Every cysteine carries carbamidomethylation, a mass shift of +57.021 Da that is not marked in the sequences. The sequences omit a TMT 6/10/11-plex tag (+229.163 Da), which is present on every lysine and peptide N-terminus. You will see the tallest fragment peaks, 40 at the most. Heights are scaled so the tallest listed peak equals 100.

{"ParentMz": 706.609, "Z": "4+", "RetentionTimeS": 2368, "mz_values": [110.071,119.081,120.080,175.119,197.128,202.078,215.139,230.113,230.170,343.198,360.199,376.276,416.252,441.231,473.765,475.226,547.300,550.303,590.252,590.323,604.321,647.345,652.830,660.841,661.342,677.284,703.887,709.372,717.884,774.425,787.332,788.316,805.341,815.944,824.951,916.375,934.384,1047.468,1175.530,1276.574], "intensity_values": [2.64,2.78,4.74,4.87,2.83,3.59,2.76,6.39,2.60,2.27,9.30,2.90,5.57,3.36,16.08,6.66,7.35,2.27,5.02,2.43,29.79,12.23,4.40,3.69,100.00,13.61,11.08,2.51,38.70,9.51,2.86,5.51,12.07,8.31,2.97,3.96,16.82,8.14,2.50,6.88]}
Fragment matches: 175.119 y1 +R, 360.199 y3 +NA, 475.226 y4 +D, 590.252 y5 +D, 677.284 y6 +S, 805.341 y7 +Q, 934.384 y8 +E, 1047.468 y9 +L, 1175.530 y10 +Q, 1276.574 y11 +T, 416.252 b3^2 +KEN[Deamidated], 473.765 b4^2 +D, 547.300 b5^2 +F, 604.321 b6^2 +N, 661.342 b7^2 +N, 717.884 b8^2 +I, 774.425 b9^2 +I, 824.951 b10^2 +T, 787.332 y7-18, 788.316 y7-17, 916.375 y8-18, 652.830 b7-17^2, 709.372 b8-17^2, 815.944 b10-18^2, 197.128 internal IT-18, 215.139 internal IT, 230.113 internal TQ, 343.198 internal ITQ, 120.080 imm(F), 230.170 whole tag
Match: KEN[Deamidated]DFNNIITQLEQSDDNAR
Posterior probability: 95%
Runners-up: none
Molecular formula: C113[13C]8H193N31[15N]2O44 | Explained intensity: 88% | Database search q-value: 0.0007 | From protein: FMN-binding negative transcriptional regulator (EU348_02135, A0A411DI56) | Protein positions: 173-192 | Observed mass: 2822.407 Da | Order not shown by the fragments: K1-N3, N18-A19

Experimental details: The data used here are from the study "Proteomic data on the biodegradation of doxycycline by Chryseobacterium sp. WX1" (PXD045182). The sample derives from Chryseobacterium sp. P567. Sample conditions: strain: WX1; material: cells; time: 24 h; medium: doxycycline degradation medium. The proteins were cleaved with trypsin. Fragmentation: HCD; instrument: Orbitrap Exploris 480.